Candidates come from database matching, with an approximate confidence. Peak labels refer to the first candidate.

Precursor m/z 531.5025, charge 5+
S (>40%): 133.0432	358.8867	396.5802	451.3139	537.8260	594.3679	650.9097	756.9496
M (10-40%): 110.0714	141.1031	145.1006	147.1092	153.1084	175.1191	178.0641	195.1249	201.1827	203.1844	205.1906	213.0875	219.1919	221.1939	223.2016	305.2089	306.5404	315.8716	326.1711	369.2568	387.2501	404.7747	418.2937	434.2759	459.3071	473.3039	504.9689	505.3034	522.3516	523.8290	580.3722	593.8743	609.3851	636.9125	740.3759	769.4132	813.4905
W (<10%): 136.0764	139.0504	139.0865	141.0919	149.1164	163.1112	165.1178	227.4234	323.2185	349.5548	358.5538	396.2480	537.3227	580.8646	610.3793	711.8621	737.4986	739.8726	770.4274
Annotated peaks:
110.0714  Imm-H
133.0432  Imm-C(cam)
213.0875  internal PD
305.2089  intact tag
315.8716  b3+++
326.1711  internal LPD
358.8867  b4+++
369.2568  b1++
396.5802  b5+++
404.7747  b2++
434.2759  b6+++
451.3139  y1
473.3039  b3++
504.9689  b8+++
505.3034  b8+++ isotope
522.3516  y2
537.8260  b4++
594.3679  b5++
609.3851  y3
650.9097  b6++
756.9496  b8++
769.4132  y4
813.4905  b9++
Assignment: [+304.2054]-K[+304.2054]AHEILPDLVC[+57.0215]C[+57.0215]SAK[+304.2054]
Estimated probability: 99%
Mods: an iTRAQ 8-plex tag on the N-terminus, an iTRAQ 8-plex tag on K1, carbamidomethylation on C11, carbamidomethylation on C12 and an iTRAQ 8-plex tag on K15
Precursor mass error: -3.7 ppm
Share of listed intensity explained: 67%
Backbone bonds with an ion: 12 of 14
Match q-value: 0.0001
Organism: Capra hircus

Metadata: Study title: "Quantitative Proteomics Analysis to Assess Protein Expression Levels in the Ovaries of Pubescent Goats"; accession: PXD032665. Sample from Capra hircus. Experimental condition: strain: Anhui white goat; material: ovary; itraq mix: prepubertal and pubertal ovaries. Cleaved with trypsin. MS used: Q Exactive HF.